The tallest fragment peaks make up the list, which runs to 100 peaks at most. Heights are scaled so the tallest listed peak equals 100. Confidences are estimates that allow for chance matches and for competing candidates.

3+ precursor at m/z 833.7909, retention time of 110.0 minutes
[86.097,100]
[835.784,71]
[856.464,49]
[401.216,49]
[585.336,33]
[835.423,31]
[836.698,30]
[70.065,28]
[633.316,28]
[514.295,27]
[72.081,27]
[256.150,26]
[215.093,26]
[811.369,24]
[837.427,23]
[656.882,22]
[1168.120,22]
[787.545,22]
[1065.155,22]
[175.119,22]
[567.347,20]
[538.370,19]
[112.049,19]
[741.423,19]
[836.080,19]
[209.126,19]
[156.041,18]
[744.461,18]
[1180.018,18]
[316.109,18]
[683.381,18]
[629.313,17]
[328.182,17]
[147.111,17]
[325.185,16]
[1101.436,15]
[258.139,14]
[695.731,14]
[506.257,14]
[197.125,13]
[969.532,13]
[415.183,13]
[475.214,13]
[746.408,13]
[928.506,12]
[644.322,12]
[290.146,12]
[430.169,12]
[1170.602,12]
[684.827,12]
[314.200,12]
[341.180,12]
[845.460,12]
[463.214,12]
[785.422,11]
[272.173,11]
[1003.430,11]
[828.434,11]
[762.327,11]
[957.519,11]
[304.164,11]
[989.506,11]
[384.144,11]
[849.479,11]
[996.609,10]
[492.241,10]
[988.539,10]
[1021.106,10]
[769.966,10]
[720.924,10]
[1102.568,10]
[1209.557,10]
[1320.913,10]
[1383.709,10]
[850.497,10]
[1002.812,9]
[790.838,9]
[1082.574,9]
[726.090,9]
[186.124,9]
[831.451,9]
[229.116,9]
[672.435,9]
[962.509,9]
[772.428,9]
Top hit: GVVDYVLGSLLTLAELDGVALPER [probable, 90%]
PTMs: none | Elemental formula: C113H187N27O36 | Calculated mass: 2498.3632 Da | Error: -4.9 ppm | Cleavages seen: 10 of 23 | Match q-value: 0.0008 | Protein match: Erythronate-4-phosphate dehydrogenase (pdxB, Q88L20) | Location: 94-117 | Organism: Pseudomonas putida | Neutral mass: 2498.351 Da
Matched peaks:
y1 +R: 175.119
y2 +E: 304.164
y3 +P: 401.216
y4 +L: 514.295
y5 +A: 585.336
y7 +GV: 741.423
y8 +D: 856.464
y9 +L: 969.532
b6: 633.316
b7 +L: 746.408
y13-H2O²⁺: 683.381
b8-H2O: 785.422
ELDG internal: 415.183
immonium P: 70.065
immonium V: 72.081
immonium L/I: 86.097

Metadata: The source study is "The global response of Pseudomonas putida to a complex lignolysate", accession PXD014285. The origin of the sample is Pseudomonas putida KT2440. Conditions of this sample: strain: KT2440; material: cell pellet; time: 10 hours. Digestion enzyme: trypsin. The instrument used was 6550 iFunnel Q-TOF LC/MS.